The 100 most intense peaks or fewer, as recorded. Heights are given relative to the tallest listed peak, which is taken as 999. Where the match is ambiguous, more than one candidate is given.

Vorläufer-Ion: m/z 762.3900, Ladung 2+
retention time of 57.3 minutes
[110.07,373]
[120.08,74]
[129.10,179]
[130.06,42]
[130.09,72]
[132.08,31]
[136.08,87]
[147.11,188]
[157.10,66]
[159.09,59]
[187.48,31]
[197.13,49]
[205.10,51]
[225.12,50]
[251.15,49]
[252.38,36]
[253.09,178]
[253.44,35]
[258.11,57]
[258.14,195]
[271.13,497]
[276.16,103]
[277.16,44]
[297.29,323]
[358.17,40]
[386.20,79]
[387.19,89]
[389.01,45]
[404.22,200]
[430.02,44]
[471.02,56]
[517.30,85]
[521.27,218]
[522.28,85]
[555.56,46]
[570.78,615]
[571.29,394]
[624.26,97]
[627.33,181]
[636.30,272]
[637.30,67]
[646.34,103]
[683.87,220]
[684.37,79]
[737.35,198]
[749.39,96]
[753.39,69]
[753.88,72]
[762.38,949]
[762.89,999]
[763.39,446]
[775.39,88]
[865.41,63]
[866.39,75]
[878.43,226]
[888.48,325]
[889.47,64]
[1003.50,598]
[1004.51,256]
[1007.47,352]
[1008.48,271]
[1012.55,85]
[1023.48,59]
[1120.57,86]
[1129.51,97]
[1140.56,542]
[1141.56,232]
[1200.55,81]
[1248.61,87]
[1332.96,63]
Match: [+42.0106]-DILHDLEEIQEK
Estimated confidence: 0.99
Modifications: acetylation on the N-terminus
Formula: C66H106N16O25
Monoisotopic mass: 1522.7515 Da
Protein match: E3 ubiquitin-protein ligase RNF135 (RNF135, Q8IUD6)
Protein positions: 199-210
Protein's organism: Homo sapiens
Residues the ladder does not order: none
Ions assigned:
110.07  immonium H
129.10  y_1-H2O
130.09  y_1-NH3
147.11  y_1
251.15  internal LH
253.09  internal HD
258.11  internal QE
258.14  y_2-H2O
271.13  b_2
276.16  y_2
277.16  y_2 isotope
386.20  y_3-H2O
387.19  y_3-NH3
404.22  y_3
517.30  y_4
521.27  b_4
522.28  b_4 isotope
570.78  y_9 2+
571.29  y_9 2+ isotope
627.33  y_10 2+
636.30  b_5
637.30  b_5 isotope
646.34  y_5
683.87  y_11 2+
684.37  y_11 2+ isotope
749.39  b_6
753.39  parent-H2O 2+
753.88  parent-H2O 2+ isotope
762.38  parent 2+
775.39  y_6
878.43  b_7
1003.50  y_8
1004.51  y_8 isotope
1007.47  b_8
1008.48  b_8 isotope
1120.57  b_9
1140.56  y_9
1141.56  y_9 isotope
1248.61  b_10

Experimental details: The origin of the sample is Homo sapiens. Proteolysis was carried out with trypsin. Acquired with HCD fragmentation.